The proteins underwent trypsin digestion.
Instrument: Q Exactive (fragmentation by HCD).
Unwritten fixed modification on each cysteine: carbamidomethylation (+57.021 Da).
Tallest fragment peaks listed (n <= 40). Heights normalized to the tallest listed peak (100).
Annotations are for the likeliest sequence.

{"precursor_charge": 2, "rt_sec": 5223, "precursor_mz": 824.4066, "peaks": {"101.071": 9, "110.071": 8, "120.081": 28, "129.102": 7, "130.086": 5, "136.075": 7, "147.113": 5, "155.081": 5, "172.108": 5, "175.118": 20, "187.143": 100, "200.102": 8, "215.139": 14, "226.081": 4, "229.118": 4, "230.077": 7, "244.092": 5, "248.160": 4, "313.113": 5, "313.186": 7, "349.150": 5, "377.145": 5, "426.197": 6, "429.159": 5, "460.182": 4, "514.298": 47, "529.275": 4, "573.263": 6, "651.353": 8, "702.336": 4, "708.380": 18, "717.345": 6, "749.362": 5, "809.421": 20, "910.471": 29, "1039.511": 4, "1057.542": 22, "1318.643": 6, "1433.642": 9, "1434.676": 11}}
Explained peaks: 175.118 (y1+ +R), 514.298 (y4+ +PLE), 651.353 (y5+ +H), 708.380 (y6+ +G), 809.421 (y7+ +T), 910.471 (y8+ +T), 1057.542 (y9+ +F), 529.275 (y9++), 1318.643 (y12+ +GGF), 717.345 (y13++ +D), 215.139 (b2+ +TI), 426.197 (b5-H2O+), 573.263 (b6-H2O+), 187.143 (a2+), 229.118 (int ID), 230.077 (int DGG), 377.145 (int DGGF), 110.071 (imm(H)), 120.081 (imm(F))
ID: TIDGGFFTTGHPLER (0.99)
Modified residues: none
Theoretical neutral mass: 1646.8053 Da
Mass error: -4.0 ppm
Explained intensity: 74%
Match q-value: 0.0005
Order not shown by the fragments: T1-I2, G4-F6, P12-E14